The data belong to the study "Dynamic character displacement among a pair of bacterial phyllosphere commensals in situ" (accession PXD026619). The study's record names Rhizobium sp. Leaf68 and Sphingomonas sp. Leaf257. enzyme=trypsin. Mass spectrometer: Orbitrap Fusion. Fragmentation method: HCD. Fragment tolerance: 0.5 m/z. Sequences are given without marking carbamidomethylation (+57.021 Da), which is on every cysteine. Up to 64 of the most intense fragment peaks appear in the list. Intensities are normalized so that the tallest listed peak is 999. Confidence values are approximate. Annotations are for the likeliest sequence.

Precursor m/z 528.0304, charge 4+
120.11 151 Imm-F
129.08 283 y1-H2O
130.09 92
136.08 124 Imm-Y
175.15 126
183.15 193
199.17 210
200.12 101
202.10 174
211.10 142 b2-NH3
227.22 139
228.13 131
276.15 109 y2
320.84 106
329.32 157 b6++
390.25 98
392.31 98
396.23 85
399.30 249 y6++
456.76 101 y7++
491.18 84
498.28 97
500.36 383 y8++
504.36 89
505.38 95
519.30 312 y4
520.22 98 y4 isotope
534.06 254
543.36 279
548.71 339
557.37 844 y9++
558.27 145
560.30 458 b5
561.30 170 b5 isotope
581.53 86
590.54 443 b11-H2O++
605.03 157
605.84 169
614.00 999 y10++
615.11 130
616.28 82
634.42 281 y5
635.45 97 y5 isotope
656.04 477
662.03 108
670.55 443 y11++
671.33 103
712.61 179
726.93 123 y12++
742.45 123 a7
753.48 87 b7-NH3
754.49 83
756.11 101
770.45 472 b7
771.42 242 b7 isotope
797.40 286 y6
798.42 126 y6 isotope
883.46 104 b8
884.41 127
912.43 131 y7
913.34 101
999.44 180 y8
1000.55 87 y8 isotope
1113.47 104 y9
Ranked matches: {"KVFQGPLILNSDYDSREK": "99%"}
Modifications: none
Formula: C94H149N25O30
Theoretical neutral mass: 2108.0902 Da
Mass error: +1.1 ppm
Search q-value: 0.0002
Protein match: Alkene reductase (N4G62_09990, A0ABU5LRM7)
Position in protein: 283-300
Order taken from the database: K1-G5, S15-R16, E17-K18